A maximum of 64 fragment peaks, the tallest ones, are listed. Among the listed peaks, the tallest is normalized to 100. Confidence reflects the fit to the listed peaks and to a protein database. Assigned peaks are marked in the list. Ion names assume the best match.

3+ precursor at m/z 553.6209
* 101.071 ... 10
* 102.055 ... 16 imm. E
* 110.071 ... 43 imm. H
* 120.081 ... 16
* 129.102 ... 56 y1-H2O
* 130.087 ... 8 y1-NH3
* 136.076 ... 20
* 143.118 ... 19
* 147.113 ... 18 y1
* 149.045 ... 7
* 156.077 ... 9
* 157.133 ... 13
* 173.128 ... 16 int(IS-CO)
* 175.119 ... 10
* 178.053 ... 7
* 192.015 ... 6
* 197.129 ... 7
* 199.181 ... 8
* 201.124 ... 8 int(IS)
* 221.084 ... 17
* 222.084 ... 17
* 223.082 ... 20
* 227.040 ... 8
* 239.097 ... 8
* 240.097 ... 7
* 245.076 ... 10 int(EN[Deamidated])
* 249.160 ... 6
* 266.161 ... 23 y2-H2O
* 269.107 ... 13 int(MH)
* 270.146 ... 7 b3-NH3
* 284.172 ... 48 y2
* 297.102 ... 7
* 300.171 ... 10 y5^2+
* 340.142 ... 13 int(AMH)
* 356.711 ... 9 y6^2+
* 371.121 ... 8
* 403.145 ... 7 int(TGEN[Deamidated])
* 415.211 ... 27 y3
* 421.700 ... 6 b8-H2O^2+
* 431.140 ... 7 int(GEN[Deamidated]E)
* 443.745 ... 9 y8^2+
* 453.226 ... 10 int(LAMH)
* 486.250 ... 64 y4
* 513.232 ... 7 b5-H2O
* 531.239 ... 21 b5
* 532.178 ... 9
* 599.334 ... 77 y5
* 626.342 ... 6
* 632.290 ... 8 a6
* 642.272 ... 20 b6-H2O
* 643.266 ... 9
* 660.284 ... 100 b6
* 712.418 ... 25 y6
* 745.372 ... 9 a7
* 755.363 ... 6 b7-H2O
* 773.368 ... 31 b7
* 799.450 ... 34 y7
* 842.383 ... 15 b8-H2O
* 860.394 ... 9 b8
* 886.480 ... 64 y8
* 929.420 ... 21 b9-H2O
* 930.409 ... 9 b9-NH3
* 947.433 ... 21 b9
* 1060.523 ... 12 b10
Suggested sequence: KTGEN[Deamidated]EISSLLAMHK
Match confidence: 95%
Formula: C70H119N19O25S
Explained intensity: 78%
Source protein: Cell division control protein 53 (CDC53, Q12018)
Observed mass: 1657.841 Da
Residues whose order the peaks leave open: K1-N5

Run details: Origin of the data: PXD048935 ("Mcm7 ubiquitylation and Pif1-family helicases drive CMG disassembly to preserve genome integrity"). Sample from Saccharomyces cerevisiae. The study asks which proteins partner with the F-box protein Dia2 of the SCF-Dia2 ubiquitin ligase in budding yeast, and which partners depend on the Dia2 TPR domain. Protein A-tagged Dia2 or Dia2∆TPR was immunoprecipitated from S-phase cell extracts. Controls were TAP tag alone and TAP-tagged Sld5 of the CMG helicase. The sample: strain: W303 background; material: cell extract immunoprecipitate; time: mid S-phase; extract: IgG immunoprecipitation, gel lane cut into 40 slices. Proteolysis: trypsin. Instrument | Orbitrap Exploris 480.